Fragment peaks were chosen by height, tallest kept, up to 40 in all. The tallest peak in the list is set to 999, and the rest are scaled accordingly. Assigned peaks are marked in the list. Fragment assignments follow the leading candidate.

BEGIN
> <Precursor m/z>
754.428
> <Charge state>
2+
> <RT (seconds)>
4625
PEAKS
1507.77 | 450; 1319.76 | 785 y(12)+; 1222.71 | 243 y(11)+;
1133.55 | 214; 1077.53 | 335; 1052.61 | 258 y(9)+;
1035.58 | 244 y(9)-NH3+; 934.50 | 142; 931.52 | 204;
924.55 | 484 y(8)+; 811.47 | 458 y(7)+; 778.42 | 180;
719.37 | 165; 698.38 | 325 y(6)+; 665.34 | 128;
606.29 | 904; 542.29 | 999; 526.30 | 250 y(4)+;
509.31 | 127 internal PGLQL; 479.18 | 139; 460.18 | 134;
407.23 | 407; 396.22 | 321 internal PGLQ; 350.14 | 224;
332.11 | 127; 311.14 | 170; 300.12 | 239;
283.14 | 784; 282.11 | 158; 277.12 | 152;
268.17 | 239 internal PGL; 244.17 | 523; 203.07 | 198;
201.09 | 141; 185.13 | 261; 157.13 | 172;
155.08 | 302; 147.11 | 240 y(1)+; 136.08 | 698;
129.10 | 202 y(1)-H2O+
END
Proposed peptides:
- STPGLQLLTAHLEK: high, 99%
PTMs: none | Elemental formula: C67H114N18O21 | Calculated mass: 1506.8406 Da | Backbone bonds with an ion: 8 of 13 | Precursor neutral mass: 1506.841 Da | Residues the ladder does not order: S1-T2, G4-L5, T9-A10, H11-E13

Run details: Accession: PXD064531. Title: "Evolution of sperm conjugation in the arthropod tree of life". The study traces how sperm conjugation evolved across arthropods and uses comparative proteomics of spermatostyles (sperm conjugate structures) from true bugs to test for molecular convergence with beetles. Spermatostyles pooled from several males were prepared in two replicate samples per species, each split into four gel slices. Recorded for this sample: organism: Cuerna striata; material: spermatostyles (pooled from several males); extract: SDS-PAGE gel slice, in-gel tryptic digest; fraction: gel slice 3. The protease used was trypsin. Run on Orbitrap Fusion Lumos.